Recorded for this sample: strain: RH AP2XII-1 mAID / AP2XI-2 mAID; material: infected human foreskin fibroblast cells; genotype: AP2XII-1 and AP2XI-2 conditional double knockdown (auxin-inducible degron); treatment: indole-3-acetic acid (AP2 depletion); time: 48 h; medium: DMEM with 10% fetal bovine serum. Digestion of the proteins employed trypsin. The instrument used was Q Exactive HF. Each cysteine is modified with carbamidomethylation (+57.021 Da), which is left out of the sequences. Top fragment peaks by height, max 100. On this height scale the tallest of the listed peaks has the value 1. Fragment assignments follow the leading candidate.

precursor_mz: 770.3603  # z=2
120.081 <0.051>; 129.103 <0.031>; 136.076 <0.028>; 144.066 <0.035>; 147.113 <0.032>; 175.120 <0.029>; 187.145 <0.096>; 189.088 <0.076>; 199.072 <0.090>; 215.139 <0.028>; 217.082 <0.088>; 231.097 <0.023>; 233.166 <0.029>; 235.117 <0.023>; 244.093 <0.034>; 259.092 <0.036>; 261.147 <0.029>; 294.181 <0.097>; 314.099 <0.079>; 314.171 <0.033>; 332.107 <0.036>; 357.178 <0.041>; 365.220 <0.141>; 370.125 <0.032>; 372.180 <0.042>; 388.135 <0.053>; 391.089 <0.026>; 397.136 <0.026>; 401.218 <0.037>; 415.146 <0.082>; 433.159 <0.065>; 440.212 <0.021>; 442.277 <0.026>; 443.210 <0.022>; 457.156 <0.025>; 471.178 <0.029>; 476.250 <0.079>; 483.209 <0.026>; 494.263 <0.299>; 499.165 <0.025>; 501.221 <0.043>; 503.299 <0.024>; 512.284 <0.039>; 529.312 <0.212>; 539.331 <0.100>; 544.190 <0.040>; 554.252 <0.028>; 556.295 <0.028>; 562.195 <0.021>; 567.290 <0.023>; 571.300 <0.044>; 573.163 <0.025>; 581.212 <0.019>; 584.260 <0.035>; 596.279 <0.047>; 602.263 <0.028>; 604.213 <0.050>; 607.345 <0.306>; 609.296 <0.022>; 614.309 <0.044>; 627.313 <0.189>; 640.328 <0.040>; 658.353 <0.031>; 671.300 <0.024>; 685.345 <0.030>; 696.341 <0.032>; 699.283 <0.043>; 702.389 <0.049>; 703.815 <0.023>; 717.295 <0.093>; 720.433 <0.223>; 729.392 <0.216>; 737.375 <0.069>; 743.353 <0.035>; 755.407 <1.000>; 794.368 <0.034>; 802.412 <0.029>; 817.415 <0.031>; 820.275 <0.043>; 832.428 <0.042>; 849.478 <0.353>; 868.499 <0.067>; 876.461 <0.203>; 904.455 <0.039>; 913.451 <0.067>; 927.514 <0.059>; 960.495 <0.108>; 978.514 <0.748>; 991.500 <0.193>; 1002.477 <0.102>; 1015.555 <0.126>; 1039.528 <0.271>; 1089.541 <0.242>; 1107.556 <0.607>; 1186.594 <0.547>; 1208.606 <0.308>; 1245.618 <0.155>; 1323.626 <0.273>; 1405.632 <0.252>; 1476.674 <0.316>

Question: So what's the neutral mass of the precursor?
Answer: 1538.706 Da; that is (m/z − 1.00728) times 2.

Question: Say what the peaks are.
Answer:
immonium F	120.08
y(1)-H2O+	129.10
y(1)+	147.11
a(2)+	189.09
b(2)-H2O+	199.07
b(2)+	217.08
int. TE	231.10
int. EE	259.09
y(2)+	294.18
b(3)-H2O+	314.10
int. IEA	314.17
b(3)+	332.11
y(3)+	365.22
int. EEE-H2O	370.13
int. EEL	372.18
int. EEE	388.14
b(4)-H2O+	415.15
b(4)+	433.16
y(4)-H2O+	476.25
y(4)+	494.26
int. EEEL	501.22
b(5)-H2O+	544.19
b(5)+	562.20
y(5)+	607.35
y(6)+	720.43
b(7)+	820.28
y(7)+	849.48
y(8)-H2O+	960.50
y(8)+	978.51
y(9)-H2O+	1089.54
y(9)+	1107.56
y(10)+	1208.61
y(11)+	1323.63

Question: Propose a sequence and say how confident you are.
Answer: DTDTEEELIEAFK - very high, 99%

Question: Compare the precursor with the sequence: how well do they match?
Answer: The computed m/z is 770.3567; the error is therefore +4.7 ppm.

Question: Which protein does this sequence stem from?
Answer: Calmodulin (BN1205_002630, B9PR42, Toxoplasma gondii), residues 79 to 91.